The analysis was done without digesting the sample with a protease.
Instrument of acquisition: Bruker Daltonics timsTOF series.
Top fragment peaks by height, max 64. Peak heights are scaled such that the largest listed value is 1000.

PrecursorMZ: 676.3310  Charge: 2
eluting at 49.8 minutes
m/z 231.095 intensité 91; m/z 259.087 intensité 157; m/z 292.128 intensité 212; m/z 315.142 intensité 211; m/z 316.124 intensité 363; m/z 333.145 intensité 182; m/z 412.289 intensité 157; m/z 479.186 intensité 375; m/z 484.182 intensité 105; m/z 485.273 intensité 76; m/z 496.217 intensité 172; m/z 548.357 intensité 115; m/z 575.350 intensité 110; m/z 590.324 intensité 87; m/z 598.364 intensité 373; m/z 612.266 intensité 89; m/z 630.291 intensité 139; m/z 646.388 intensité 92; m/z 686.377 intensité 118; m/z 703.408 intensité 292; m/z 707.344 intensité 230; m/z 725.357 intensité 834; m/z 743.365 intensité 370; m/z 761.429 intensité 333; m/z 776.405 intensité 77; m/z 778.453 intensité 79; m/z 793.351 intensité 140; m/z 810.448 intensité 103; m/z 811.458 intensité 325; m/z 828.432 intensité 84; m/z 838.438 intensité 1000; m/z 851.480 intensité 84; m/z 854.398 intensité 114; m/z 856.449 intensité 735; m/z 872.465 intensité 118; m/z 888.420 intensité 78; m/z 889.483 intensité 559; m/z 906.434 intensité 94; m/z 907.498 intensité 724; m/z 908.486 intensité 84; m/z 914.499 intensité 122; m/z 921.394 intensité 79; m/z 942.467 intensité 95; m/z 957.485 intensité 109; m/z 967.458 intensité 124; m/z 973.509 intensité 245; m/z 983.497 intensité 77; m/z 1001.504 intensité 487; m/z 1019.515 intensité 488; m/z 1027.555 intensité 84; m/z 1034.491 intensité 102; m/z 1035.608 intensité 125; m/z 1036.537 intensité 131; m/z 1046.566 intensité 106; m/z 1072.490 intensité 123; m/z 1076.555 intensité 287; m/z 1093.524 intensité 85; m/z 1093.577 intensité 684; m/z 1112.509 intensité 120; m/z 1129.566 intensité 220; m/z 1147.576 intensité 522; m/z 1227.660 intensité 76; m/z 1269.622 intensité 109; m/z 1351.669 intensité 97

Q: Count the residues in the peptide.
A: Length: 10 residues.

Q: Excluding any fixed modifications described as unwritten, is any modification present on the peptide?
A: No.

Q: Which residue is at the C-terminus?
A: Tryptophan, i.e. W.

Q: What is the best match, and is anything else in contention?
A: EEWGKLIYQW
ID confidence: 99%

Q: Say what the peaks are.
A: 496.217: y3 +YQW, 907.498: y7, 1093.577: y8 +W, 259.087: b2 +EE, 630.291: b5 +WGK, 743.365: b6 +L, 856.449: b7 +I, 1019.515: b8 +Y, 1147.576: b9 +Q, 315.142: y2-H2O, 316.124: y2-NH3, 479.186: y3-NH3, 1076.555: y8-NH3, 484.182: b4-H2O, 612.266: b5-H2O, 725.357: b6-H2O, 838.438: b7-H2O, 1001.504: b8-H2O, 1129.566: b9-H2O, 231.095: a2, 1351.669: prec, 292.128: internal YQ, 412.289: internal GKLI, 908.486: y7 isotope

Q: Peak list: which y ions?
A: y3, y7 and y8.

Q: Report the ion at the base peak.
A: The ion at m/z 838.438 is b7-H2O, corresponding to the first 7 residues (EEWGKLI), charge 1+ after loss of water.

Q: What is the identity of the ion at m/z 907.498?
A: That peak, m/z 907.498, is y7: the last 7 residues (GKLIYQW), charge 1+.

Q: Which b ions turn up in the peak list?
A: b2, b5, b6, b7, b8 and b9.